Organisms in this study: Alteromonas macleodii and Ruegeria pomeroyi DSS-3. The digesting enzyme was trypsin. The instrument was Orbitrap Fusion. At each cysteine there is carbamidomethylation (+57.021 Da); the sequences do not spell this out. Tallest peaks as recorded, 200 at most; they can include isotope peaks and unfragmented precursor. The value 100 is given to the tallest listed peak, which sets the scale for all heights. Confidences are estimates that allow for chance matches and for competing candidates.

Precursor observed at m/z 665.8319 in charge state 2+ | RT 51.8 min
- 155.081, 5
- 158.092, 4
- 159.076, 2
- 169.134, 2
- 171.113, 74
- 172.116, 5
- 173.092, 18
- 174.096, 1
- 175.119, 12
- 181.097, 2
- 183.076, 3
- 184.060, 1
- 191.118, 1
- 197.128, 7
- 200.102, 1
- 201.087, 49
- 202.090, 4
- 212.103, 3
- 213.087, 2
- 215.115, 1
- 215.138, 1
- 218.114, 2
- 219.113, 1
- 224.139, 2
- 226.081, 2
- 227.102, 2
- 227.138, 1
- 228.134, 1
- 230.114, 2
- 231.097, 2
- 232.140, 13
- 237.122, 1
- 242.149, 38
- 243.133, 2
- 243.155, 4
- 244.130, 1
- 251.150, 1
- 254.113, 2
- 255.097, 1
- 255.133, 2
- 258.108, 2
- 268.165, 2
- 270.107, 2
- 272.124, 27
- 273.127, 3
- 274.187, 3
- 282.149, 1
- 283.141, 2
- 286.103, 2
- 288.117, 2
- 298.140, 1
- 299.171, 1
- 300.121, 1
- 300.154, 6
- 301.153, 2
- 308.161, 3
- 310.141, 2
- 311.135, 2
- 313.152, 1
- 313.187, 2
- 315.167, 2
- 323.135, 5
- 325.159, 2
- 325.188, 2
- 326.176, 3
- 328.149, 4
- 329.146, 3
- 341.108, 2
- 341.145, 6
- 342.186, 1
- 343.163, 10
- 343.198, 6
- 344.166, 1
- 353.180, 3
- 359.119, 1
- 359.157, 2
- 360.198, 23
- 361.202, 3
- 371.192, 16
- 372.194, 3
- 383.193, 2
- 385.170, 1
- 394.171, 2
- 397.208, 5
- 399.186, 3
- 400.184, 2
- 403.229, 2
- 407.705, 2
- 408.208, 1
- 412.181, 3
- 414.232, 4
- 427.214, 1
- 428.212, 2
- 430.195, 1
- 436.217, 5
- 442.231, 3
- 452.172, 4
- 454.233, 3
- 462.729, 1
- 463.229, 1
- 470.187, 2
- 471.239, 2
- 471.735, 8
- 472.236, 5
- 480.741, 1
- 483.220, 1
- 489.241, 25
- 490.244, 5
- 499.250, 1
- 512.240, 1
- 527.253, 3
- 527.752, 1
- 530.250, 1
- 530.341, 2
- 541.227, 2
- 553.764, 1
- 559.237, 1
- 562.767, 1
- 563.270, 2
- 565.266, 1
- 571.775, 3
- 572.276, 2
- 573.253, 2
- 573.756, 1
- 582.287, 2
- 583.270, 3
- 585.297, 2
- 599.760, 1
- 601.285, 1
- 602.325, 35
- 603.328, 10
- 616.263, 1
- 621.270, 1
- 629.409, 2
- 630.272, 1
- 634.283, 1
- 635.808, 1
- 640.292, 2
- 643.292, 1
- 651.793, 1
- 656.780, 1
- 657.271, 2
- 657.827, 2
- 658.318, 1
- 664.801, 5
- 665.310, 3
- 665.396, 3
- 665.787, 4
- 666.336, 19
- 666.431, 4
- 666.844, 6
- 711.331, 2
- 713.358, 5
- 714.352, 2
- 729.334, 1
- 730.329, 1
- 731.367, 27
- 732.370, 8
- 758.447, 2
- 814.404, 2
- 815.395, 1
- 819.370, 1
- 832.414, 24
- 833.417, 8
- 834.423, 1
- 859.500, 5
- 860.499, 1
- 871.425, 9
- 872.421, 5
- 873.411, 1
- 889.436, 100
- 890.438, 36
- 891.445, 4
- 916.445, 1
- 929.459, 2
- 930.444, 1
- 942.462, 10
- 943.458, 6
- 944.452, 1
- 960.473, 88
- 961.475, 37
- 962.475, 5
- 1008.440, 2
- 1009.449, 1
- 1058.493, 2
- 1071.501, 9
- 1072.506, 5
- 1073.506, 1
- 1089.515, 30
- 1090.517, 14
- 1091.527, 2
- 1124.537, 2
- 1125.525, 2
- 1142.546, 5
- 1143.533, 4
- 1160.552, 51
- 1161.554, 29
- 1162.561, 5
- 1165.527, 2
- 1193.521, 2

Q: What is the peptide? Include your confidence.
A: AVAEAGTELEQGR
Conf.: almost certain, 99%

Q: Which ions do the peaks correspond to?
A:
ion	m/z
y1	175.12
y2	232.14
y3	360.20
y4	489.24
y5	602.33
y6	731.37
y7	832.41
y8	889.44
y9	960.47
y9++	480.74
y10	1089.52
y11	1160.55
b2	171.11
b3	242.15
b4	371.19
b5	442.23
b6	499.25
b8	729.33
y1-NH3	158.09
y2-NH3	215.12
y3-H2O	342.19
y5-NH3	585.30
y6-H2O	713.36
y7-H2O	814.40
y7-NH3	815.40
y7-H2O++	407.71
y8-H2O	871.43
y8-H2O++	436.22
y9-H2O	942.46
y9-H2O++	471.74
y10-H2O	1071.50
y11-H2O	1142.55
y11-NH3	1143.53
y11-H2O++	571.78
b3-H2O	224.14
b4-H2O	353.18
b7-H2O	582.29
b8-H2O	711.33
a4	343.20
a5	414.23
int(GT)	159.08
int(AE-CO)	173.09
int(AE-H2O)	183.08
int(AE)	201.09
int(AGT-H2O)	212.10
int(TE-H2O)	213.09
int(EL-CO)	215.14
int(AGT)	230.11
int(TE)	231.10
int(EL)	243.13
int(AEA-H2O)	254.11
int(EQ)	258.11
int(GTE-H2O)	270.11
int(AEA)	272.12
int(GTE)	288.12
int(VAE)	300.15
int(AEAG)	329.15
int(EAGT)	359.16
int(LEQG)	428.21
b2 isotope	172.12
int(AE-CO) isotope	174.10
int(AE) isotope	202.09
b3 isotope	243.16
int(AEA) isotope	273.13
y3 isotope	361.20
b4 isotope	372.19
y7-H2O++ isotope	408.21
y9-H2O++ isotope	472.24
y4 isotope	490.24
y11-H2O++ isotope	572.28
y5 isotope	603.33
y6 isotope	732.37
y7 isotope	833.42
y7 2nd isotope	834.42
y8-H2O isotope	872.42
y8 isotope	890.44
y8 2nd isotope	891.45
y9-H2O isotope	943.46
y9 isotope	961.48
y9 2nd isotope	962.48
y10-H2O isotope	1072.51
y10-H2O 2nd isotope	1073.51
y10 isotope	1090.52
y10 2nd isotope	1091.53
y11 isotope	1161.55
y11 2nd isotope	1162.56
Likely interfering peptide: ENDLTEVQVKR (2+, m/z 665.85): b3 359.12, y4 530.34, b5 573.25, y5 629.41, y6 758.45, y7 859.50